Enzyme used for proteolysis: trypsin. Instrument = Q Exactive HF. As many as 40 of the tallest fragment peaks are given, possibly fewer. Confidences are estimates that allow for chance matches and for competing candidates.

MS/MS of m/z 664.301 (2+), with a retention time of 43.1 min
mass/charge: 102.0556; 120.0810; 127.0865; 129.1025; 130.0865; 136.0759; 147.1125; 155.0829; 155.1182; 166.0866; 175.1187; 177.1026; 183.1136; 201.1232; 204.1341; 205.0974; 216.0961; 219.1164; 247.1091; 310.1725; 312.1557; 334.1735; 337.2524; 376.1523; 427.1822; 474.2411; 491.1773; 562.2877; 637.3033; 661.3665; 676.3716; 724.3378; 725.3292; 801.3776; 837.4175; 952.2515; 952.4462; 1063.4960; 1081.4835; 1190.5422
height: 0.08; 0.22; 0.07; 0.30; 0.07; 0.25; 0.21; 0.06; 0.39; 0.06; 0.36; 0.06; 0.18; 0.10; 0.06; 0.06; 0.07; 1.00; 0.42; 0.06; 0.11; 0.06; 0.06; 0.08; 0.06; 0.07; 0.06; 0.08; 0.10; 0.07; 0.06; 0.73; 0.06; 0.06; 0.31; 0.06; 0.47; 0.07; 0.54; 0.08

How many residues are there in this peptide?
11 residues in total.

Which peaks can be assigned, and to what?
{"y1 +R": 175.12, "y4 +NNA": 474.24, "y5 +Y": 637.30, "y6 +S": 724.34, "y7 +I": 837.42, "y8 +D": 952.45, "y9 +E": 1081.48, "b2 +M[Oxidation]V": 247.11, "b3 +E": 376.15, "b4 +D": 491.18, "b2-64": 183.11, "b3-64": 312.16, "b4-64": 427.18, "a2": 219.12, "IS internal": 201.12, "immonium E": 102.06, "immonium Y": 136.08, "y6 13C": 725.33}

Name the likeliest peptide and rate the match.
M[Oxidation]VEDISYNNAR (high, 99%)

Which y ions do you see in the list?
y1, y4, y5, y6, y7, y8 and y9.

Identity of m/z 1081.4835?
m/z 1081.4835, ion y9, the last 9 residues (EDISYNNAR), charge 1+.

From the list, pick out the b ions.
b2, b3 and b4.

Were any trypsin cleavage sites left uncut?
Missed sites: 0.